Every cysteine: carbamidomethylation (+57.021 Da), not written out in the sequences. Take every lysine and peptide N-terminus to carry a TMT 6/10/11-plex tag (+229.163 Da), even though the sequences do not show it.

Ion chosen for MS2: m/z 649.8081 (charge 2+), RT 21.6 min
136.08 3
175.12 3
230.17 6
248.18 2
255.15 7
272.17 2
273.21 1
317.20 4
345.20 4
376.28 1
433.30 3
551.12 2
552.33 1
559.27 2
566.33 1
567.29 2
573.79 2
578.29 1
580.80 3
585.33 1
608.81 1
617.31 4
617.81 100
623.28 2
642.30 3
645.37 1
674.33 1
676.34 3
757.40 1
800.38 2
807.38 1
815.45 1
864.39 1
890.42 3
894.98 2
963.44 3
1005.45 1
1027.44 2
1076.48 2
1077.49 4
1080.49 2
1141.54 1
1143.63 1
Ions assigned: [(175.12, "y1+ +R"), (272.17, "y2+ +P"), (676.34, "y6+"), (807.38, "y7+ +M"), (345.20, "b1+ +D"), (623.28, "b3+ +M(+15.99)M"), (864.39, "b6+ +PGS"), (1027.44, "b7+ +Y"), (255.15, "y2-NH3+"), (890.42, "y8-CH4SO+"), (559.27, "b3-CH4SO+"), (800.38, "b6-CH4SO+"), (963.44, "b7-CH4SO+"), (317.20, "a1+"), (617.81, "parent-CH4SO++"), (136.08, "Y immonium"), (230.17, "intact tag")]
Peptide: DM(+15.99)MPGSYPR 95%
Modifications: oxidation on M2
Molecular formula: C52[13C]4H88N13[15N]O17S2
Monoisotopic mass: 1297.5998 Da
Explained intensity: 76%
From protein: NADH dehydrogenase [ubiquinone] 1 beta subcomplex subunit 8, mitochondrial (Ndufb8, B2RYS8)
Position in protein: 35-43
Order not shown by the fragments: P4-S6

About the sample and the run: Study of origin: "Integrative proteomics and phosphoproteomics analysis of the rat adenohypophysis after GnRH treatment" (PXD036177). The sample comes from Rattus norvegicus. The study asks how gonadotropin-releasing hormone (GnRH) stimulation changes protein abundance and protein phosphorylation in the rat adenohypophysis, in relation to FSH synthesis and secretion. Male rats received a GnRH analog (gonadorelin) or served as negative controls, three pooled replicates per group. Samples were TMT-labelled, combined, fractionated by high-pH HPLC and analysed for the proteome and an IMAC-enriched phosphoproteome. Recorded for this sample: material: adenohypophysis; multiplexed conditions: negative control and GnRH (gonadorelin) treated. Protease: trypsin. MS instrument: Q Exactive HF | fragmentation: HCD.